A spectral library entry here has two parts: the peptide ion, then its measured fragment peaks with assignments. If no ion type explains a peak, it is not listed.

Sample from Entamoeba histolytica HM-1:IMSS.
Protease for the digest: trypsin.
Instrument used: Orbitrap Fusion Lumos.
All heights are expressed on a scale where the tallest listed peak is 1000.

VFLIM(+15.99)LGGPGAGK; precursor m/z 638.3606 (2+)
- Mz=147.113, int=137, assignment=y1
- Mz=199.180, int=202, assignment=internal LI-CO
- Mz=204.134, int=169, assignment=y2
- Mz=219.149, int=679, assignment=a2
- Mz=226.119, int=33, assignment=internal PGA
- Mz=227.175, int=67, assignment=internal LI
- Mz=228.134, int=76, assignment=internal LGG
- Mz=233.131, int=37, assignment=internal IM(+15.99)-CO
- Mz=233.165, int=103, assignment=internal FL-CO
- Mz=247.144, int=1000, assignment=b2
- Mz=261.126, int=105, assignment=internal IM(+15.99)
- Mz=261.159, int=102, assignment=internal FL
- Mz=275.171, int=46, assignment=y3
- Mz=360.228, int=323, assignment=b3
- Mz=374.211, int=122, assignment=internal LIM(+15.99)
- Mz=374.244, int=42, assignment=internal FLI
- Mz=402.207, int=75, assignment=y9++
- Mz=426.751, int=56, assignment=y10-CH4SO++
- Mz=429.246, int=265, assignment=y5
- Mz=458.750, int=76, assignment=y10++
- Mz=486.266, int=188, assignment=y6
- Mz=521.280, int=32, assignment=internal FLIM(+15.99)
- Mz=543.288, int=565, assignment=y7
- Mz=656.372, int=447, assignment=y8
- Mz=739.409, int=341, assignment=y9-CH4SO
- Mz=803.407, int=588, assignment=y9
- Mz=852.493, int=227, assignment=y10-CH4SO
- Mz=899.462, int=52, assignment=y10-NH3
- Mz=916.490, int=334, assignment=y10
- Mz=965.577, int=171, assignment=y11-CH4SO
- Mz=1029.581, int=201, assignment=y11
Probability correct: 0.99